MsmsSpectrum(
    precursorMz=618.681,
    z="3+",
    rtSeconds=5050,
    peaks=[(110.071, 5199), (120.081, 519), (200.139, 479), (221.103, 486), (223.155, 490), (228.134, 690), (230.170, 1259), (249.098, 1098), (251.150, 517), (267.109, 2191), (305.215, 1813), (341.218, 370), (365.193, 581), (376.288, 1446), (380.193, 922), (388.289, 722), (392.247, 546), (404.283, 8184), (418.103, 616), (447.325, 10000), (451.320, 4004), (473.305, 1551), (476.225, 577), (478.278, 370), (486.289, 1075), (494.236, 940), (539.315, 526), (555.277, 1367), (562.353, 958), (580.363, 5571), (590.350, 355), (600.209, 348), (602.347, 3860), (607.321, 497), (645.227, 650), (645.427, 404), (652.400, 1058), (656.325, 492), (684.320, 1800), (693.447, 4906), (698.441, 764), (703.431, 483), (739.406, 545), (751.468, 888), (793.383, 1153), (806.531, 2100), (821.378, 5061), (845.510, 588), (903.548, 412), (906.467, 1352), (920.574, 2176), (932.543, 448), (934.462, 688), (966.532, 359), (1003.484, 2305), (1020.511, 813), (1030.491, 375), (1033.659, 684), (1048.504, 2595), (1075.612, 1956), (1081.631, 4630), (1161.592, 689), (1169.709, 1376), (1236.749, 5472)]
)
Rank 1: (+304.21)-VC(+47.98)EHLNLLEK(+304.21)
Conf.: 0.90
Modifications: a TMTpro tag on the N-terminus, trioxidation on C2 and a TMTpro tag on K10
Share of listed intensity explained: 59%
Backbone bonds with an ion: 9 of 9
Precursor neutral mass: 1853.021 Da
Order taken from the database: none
Explained peaks:
110.071	imm H
200.139	internal-LN-CO
223.155	internal-HL-CO
228.134	internal-LN
249.098	internal-EH-H2O
251.150	internal-HL
267.109	internal-EH
305.215	intact tag
341.218	internal-LNL
365.193	internal-HLN
376.288	a(1)
380.193	internal-EHL
404.283	b(1)
418.103	internal-C(+47.98)EH
451.320	y(1)
478.278	internal-HLNL
494.236	internal-EHLN
555.277	b(2)
562.353	y(2)-H2O
580.363	y(2)
656.325	a(3)
684.320	b(3)
693.447	y(3)
793.383	a(4)
806.531	y(4)
821.378	b(4)
903.548	y(5)-NH3
906.467	a(5)
920.574	y(5)
934.462	b(5)
1020.511	a(6)
1030.491	b(6)-H2O
1033.659	y(6)
1048.504	b(6)
1161.592	b(7)

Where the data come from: The sample material stems from Rattus norvegicus. Sample details: material: hippocampus; time: young adult (8 weeks old at start); tmt mix: ethanol gavage and water gavage rats; fraction: 1. Proteins were cut into peptides with trypsin. The instrument used was Q Exactive HF.